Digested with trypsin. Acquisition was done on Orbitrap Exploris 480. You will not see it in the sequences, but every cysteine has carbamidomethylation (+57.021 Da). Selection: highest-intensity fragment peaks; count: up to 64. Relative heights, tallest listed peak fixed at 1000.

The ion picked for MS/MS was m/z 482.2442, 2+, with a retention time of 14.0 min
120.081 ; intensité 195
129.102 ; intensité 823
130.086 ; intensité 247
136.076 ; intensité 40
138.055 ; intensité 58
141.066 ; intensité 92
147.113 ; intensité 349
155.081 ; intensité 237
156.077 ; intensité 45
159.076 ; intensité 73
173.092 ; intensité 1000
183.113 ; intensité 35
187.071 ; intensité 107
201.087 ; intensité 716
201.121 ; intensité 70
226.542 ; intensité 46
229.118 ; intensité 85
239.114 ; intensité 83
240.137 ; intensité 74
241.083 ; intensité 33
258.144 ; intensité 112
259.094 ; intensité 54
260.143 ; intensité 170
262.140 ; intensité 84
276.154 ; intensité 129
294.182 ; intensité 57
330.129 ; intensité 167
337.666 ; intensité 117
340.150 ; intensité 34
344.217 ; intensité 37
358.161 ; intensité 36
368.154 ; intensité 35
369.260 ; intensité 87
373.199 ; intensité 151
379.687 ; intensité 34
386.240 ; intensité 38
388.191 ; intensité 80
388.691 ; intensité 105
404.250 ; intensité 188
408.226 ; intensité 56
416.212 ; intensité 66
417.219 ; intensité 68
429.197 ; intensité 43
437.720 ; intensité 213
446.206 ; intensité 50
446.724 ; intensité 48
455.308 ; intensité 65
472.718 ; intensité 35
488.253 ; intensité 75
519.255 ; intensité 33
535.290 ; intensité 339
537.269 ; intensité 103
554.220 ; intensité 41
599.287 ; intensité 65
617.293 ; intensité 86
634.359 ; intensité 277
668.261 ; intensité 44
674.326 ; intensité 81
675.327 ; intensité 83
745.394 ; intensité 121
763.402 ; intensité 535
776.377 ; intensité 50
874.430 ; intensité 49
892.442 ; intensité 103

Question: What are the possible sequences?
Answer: AEEVMKEK
Estimated confidence: 99%
Next best: n/a

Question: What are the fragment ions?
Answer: y1-H2O = 129.102, y1-NH3 = 130.086, y1 = 147.113, a2 = 173.092, b2 = 201.087, int. EV-CO = 201.121, int. EV = 229.118, int. EE-H2O = 241.083, y2-H2O = 258.144, int. EE = 259.094, int. MK = 260.143, y2 = 276.154, b3 = 330.129, int. EEV-H2O = 340.150, int. EEV = 358.161, y6-H2O++ = 373.199, y3-H2O = 386.240, y3 = 404.250, b4 = 429.197, y7-H2O++ = 437.720, y7++ = 446.724, int. EVMK = 488.253, y4 = 535.290, y5 = 634.359, y6-H2O = 745.394, y6 = 763.402, y7-H2O = 874.430, y7 = 892.442

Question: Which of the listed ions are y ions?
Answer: y1, y2, y3, y4, y5, y6 and y7.

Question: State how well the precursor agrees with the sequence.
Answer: The computed m/z is 482.2444; the error is therefore -0.5 ppm.

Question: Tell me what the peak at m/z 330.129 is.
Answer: The signal at m/z 330.129 corresponds to b3, namely the first 3 residues (AEE), charge 1+.